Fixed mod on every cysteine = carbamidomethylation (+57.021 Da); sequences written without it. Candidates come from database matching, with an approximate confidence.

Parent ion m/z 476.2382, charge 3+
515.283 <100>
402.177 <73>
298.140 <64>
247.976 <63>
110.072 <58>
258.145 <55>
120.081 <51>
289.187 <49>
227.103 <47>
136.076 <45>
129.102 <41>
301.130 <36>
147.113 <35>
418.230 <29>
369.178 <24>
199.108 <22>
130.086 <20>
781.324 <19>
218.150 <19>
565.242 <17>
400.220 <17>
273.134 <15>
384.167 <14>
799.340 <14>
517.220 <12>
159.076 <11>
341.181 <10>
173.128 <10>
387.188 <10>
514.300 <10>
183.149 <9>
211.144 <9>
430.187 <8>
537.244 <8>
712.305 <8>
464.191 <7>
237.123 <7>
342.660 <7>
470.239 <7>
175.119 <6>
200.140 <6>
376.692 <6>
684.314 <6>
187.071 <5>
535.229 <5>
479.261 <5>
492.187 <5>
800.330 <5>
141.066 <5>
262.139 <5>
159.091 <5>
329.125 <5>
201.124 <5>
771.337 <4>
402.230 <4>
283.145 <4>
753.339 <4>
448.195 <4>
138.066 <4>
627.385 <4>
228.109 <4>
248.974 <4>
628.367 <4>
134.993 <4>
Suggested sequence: TYHYFSLPEAAK
Chance of being right: 99%
Chemical formula: C68H95N15O19
Backbone bonds with an ion: 9 of 11
Observed mass: 1425.693 Da
Fragment matches: H immonium (110.072); F immonium (120.081); y1-H2O (129.102); y1-NH3 (130.086); Y immonium (136.076); y1 (147.113); internal LP-CO (183.149); internal PE-CO (199.108); y2-H2O (200.140); y2-NH3 (201.124); internal LP (211.144); y2 (218.150); internal PE (227.103); internal PE isotope (228.109); a2 (237.123); y5^2+ (258.145); internal YH-CO (273.134); y3 (289.187); internal PEA (298.140); internal YH (301.130); internal PEAA (369.178); b3-H2O (384.167); y4-H2O (400.220); b3 (402.177); y4 (418.230); internal HYF (448.195); internal YHY (464.191); prec-H2O^3+ (470.239); y5 (515.283); internal HYFS (535.229); a4 (537.244); b4 (565.242); y6 (628.367); a5 (684.314); b5 (712.305); b6-H2O (781.324); b6 (799.340)

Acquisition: The protein sample was treated with trypsin for digestion. Data were collected with HCD fragmentation on Q Exactive.